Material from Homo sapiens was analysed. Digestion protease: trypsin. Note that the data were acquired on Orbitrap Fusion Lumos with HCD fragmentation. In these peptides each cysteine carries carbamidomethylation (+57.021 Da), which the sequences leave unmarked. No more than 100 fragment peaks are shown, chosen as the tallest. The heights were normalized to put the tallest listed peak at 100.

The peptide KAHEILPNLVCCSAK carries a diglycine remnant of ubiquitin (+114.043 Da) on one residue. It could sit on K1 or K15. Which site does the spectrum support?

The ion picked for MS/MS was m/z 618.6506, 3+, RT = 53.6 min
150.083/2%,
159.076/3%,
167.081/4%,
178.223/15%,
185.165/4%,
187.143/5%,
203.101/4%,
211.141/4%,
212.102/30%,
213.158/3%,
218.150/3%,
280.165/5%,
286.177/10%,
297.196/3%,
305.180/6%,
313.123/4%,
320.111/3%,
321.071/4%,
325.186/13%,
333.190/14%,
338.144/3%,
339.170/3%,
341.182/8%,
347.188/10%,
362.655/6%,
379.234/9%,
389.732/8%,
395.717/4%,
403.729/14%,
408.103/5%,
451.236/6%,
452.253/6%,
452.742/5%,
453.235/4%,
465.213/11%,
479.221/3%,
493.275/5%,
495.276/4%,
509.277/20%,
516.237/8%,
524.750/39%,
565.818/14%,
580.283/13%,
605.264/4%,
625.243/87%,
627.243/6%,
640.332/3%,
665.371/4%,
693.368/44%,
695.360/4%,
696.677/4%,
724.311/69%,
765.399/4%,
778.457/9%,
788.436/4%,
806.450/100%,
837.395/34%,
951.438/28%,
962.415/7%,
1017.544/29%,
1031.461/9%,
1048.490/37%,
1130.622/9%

ion(s): y5 at 625.243, y6 at 724.311 and b6 at 806.450 | fits: K1 | does not fit: K15. The peptide is K(gg)AHEILPNLVCCSAK, with the modification on K1.

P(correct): 0.99
Fragment ions:
m/z 806.450: b6
m/z 625.243: y5
m/z 724.311: y6
m/z 693.368: b5
m/z 524.750: y9^2+
m/z 1048.490: y9
m/z 837.395: y7
m/z 212.102: int. PN
m/z 1017.544: b8
m/z 951.438: y8
m/z 509.277: b8^2+
m/z 565.818: b9^2+
m/z 403.729: b6^2+
m/z 580.283: b4
m/z 325.186: int. LPN
m/z 465.213: y4
m/z 347.188: b5^2+
m/z 778.457: a6
m/z 1031.461: y9-NH3
m/z 1130.622: b9
m/z 516.237: y9-NH3^2+
m/z 362.655: y6^2+
m/z 305.180: y3
m/z 452.253: b7^2+
m/z 451.236: b3
m/z 408.103: int. CCS
m/z 493.275: int. HEIL
m/z 788.436: b6-H2O
m/z 665.371: a5
m/z 313.123: y5^2+
m/z 185.165: int. LV-CO
m/z 695.360: b11^2+
m/z 213.158: int. LV
m/z 218.150: y2
m/z 338.144: int. AHE
m/z 159.076: int. SA